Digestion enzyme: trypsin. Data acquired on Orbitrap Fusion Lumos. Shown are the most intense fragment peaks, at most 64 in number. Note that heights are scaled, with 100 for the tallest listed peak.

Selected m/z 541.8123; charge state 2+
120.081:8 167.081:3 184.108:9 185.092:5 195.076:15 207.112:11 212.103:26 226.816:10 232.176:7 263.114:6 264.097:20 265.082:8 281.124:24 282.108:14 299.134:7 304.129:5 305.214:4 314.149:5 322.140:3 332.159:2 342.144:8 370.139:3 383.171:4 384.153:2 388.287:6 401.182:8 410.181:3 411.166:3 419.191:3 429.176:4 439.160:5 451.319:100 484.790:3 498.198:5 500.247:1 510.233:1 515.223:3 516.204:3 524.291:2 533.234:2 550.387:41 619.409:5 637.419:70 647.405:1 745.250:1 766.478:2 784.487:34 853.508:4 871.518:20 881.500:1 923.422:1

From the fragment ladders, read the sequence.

The neutral mass calculated from the precursor m/z 541.8123 and charge 2+ is 1081.610 Da.

y ions, from the C-terminus, starting at water plus a proton (19.018):
y1 451.319: +432.301 = K(+304.21)
y2 550.387: +99.068 = V
y3 637.419: +87.032 = S
y4 784.487: +147.068 = F
y5 871.518: +87.031 = S
MH+ minus the last y ion: 211.10 = possibly N + P (order not shown)

From the N-terminus, the b series, with one proton (1.007) as its origin:
b2 212.103: +211.096 = possibly N + P (order not shown)
b3 299.134: +87.031 = S
b5 533.234: +234.100 = possibly A + Y, or F + S, or H + P (order not shown)
MH+ - H2O - last b ion: 531.37 = possibly K(+304.21) + V (order not shown)

Putting the steps together: {211.096}SFSVK[TMTpro]. This is not a full sequence.

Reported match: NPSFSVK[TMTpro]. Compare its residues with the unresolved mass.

211.096 Da is NP, whose residues add up to 211.096.
Calculated mass 1081.609 Da; observed 1081.610 Da.

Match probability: 99%
Annotation: y1 451.319 | y2 550.387 | y3 637.419 | y4 784.487 | y5 871.518 | y6++ 484.790 | b2 212.103 | b3 299.134 | b5 533.234 | y3-H2O 619.409 | y4-H2O 766.478 | y5-H2O 853.508 | b2-NH3 195.076 | b3-H2O 281.124 | b3-NH3 282.108 | b4-NH3 429.176 | b5-H2O 515.223 | b5-NH3 516.204 | a2 184.108 | internal-PS-H2O 167.081 | internal-PS 185.092 | internal-SFS-H2O 304.129 | internal-PSF-H2O 314.149 | internal-SFS 322.140 | internal-PSF 332.159 | internal-PSFS 419.191 | imm(F) 120.081 | intact tag 305.214